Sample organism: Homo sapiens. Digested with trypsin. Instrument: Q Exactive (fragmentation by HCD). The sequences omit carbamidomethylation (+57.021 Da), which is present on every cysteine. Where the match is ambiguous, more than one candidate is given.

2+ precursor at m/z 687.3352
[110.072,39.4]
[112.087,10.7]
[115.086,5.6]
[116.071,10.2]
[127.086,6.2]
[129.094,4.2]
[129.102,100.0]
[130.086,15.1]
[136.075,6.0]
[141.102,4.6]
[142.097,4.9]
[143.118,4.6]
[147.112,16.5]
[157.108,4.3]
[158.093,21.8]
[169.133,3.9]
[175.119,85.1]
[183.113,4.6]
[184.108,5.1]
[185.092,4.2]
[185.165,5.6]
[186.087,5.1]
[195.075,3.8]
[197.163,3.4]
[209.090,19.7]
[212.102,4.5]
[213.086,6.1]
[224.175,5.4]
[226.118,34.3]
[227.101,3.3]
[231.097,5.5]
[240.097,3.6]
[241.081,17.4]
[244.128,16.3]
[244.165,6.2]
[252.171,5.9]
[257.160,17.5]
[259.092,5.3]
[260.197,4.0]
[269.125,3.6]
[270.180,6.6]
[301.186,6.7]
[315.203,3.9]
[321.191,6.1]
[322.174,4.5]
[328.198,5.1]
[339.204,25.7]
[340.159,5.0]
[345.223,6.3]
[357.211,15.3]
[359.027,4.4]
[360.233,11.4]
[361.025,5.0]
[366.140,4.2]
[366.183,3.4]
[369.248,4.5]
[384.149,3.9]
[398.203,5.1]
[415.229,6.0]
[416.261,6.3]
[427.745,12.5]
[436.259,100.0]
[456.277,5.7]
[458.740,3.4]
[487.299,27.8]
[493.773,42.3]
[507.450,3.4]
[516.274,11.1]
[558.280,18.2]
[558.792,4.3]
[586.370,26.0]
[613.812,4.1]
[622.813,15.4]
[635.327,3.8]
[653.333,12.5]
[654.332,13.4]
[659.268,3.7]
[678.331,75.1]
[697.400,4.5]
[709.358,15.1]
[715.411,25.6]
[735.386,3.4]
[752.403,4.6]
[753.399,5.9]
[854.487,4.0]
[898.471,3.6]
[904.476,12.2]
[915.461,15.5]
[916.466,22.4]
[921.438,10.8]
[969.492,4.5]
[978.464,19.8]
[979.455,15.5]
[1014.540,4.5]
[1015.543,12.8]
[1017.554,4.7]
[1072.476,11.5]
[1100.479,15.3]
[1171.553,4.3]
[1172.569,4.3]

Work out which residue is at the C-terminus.
R, that is, arginine.

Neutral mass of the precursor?
The value is 1372.656 Da, the product of (m/z − 1.00728) and 2.

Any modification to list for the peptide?
Modifications to report: none.

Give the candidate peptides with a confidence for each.
EEEDREVAAAVR
ID confidence: very high, 99%

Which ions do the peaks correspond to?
{"y(1)": 175.12, "y(3)": 345.22, "y(4)": 416.26, "y(5)": 487.30, "y(6)": 586.37, "y(7)": 715.41, "y(8) 2+": 436.26, "y(9) 2+": 493.77, "y(11) 2+": 622.81, "b(2)": 259.09, "b(5)": 659.27, "b(10)": 1100.48, "y(1)-H2O": 157.11, "y(1)-NH3": 158.09, "y(2)-NH3": 257.16, "y(3)-NH3": 328.20, "y(7)-H2O": 697.40, "y(8)-NH3": 854.49, "y(8)-NH3 2+": 427.75, "y(11)-H2O 2+": 613.81, "b(2)-H2O": 241.08, "a(2)": 231.10, "p-H2O 2+": 678.33, "imm R-NH3": 112.09}

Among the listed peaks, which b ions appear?
b2, b5 and b10.

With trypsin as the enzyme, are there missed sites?
1 found, after R5.

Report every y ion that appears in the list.
y1, y3, y4, y5, y6, y7, y8, y9 and y11.

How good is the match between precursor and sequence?
m/z (calc) = 687.3364; error = -1.8 ppm.